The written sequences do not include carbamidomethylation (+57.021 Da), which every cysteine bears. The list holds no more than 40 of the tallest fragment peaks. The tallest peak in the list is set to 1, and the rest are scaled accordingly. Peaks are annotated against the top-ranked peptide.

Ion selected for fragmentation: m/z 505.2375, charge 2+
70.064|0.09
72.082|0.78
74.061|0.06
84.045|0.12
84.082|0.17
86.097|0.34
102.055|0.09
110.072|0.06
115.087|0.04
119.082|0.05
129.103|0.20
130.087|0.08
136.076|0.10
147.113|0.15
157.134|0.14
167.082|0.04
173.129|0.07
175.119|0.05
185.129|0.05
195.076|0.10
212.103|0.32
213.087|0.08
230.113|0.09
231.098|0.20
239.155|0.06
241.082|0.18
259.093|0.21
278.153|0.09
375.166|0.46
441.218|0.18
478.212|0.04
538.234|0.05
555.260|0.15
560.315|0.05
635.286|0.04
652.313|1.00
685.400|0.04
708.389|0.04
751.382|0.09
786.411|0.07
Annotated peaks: 147.113 = y1 +K, 278.153 = y2 +M, 441.218 = y3 +Y, 555.260 = y4 +N, 652.313 = y5 +P, 751.382 = y6 +V, 259.093 = b2 +EE, 129.103 = y1-H2O, 130.087 = y1-NH3, 538.234 = y4-NH3, 635.286 = y5-NH3, 241.082 = b2-H2O, 102.055 = a1, 231.098 = a2, 212.103 = internal PN, 375.166 = internal PNY, 70.064 = imm P, 72.082 = imm V, 84.045 = imm E-H2O, 84.082 = imm K-NH3, 136.076 = imm Y
Assignment: EEVPNYMK (prob. 0.99)
Formula: C44H68N10O15S
Backbone bonds with an ion: 6 of 7
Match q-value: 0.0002

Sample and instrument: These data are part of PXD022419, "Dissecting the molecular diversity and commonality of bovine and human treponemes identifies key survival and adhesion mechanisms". Sample details: organism: Treponema phagedenis; material: cell pellet. Proteins were cut into peptides with trypsin. The spectra were recorded on Q Exactive.